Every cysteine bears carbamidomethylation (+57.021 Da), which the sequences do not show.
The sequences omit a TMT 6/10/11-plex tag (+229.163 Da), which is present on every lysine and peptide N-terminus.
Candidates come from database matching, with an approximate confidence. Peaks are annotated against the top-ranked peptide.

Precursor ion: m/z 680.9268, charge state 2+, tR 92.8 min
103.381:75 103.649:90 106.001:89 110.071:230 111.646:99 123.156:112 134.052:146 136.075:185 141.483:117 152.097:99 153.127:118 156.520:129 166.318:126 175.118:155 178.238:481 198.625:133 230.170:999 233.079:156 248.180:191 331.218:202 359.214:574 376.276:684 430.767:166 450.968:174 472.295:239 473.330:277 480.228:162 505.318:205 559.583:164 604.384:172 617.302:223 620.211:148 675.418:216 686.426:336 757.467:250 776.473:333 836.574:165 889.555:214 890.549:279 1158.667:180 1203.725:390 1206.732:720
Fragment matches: 376.276: y(1) +K, 505.318: y(2) +E, 604.384: y(3) +V, 675.418: y(4) +A, 776.473: y(5) +T, 889.555: y(6) +L, 359.214: b(1) +E, 472.295: b(2) +L, 686.426: b(4) +LT, 757.467: b(5) +A, 331.218: a(1), 230.170: intact tag
Possible peptides:
1. ELLTAVEK, secure, 99%
Modifications: only the fixed ones
Elemental formula: C56[13C]8H111N11[15N]2O18
Calculated mass: 1359.8379 Da
Mass error: +0.8 ppm
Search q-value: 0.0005
Source protein: Kynurenine 3-monooxygenase (KMO, A0ABI7WF44)
Residues: 117-124
Organism: Felis catus
Stretches of unproven order: none

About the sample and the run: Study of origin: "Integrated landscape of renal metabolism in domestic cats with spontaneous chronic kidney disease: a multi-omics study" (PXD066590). Species of origin: Felis catus. Conditions of this sample: material: kidney medulla. Digestion was done with trypsin. Data were collected on Orbitrap Fusion Lumos.